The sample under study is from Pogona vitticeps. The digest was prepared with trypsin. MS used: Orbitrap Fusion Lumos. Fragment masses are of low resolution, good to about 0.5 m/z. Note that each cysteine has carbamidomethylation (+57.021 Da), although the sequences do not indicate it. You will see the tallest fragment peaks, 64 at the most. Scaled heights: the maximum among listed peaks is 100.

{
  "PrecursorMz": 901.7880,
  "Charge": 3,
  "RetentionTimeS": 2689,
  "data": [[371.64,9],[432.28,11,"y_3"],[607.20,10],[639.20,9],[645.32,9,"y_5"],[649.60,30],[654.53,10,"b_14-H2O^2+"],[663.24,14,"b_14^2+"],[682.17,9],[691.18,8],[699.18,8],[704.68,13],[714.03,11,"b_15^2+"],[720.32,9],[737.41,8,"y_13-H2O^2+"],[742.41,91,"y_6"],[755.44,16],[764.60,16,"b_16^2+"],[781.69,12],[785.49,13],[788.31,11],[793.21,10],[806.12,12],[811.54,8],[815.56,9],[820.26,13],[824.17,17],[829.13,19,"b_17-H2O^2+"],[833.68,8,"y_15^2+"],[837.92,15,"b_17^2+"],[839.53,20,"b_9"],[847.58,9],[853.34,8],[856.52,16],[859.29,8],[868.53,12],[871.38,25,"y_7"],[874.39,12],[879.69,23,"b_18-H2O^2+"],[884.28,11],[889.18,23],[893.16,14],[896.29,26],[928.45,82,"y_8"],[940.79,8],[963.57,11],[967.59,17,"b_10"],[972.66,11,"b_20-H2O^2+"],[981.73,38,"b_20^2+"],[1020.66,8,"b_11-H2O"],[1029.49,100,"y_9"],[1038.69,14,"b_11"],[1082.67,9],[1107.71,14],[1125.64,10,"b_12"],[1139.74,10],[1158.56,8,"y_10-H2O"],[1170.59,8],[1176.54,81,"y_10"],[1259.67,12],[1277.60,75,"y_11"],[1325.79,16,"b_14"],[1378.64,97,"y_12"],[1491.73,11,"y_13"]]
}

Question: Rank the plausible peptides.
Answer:
* VSSAPRGPSKASSITTFTGEPNVCPR | confident

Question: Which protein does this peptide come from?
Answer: Cysteine-rich protein 2 (LOC110089733, A0A6J0V8W7), residues 102 to 127.

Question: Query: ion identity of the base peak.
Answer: That's y_9 at m/z 1029.49, in other words the last 9 residues (TGEPNVCPR), charge 1+.

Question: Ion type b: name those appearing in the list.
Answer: b9, b10, b11, b12, b14, b15, b16, b17 and b20.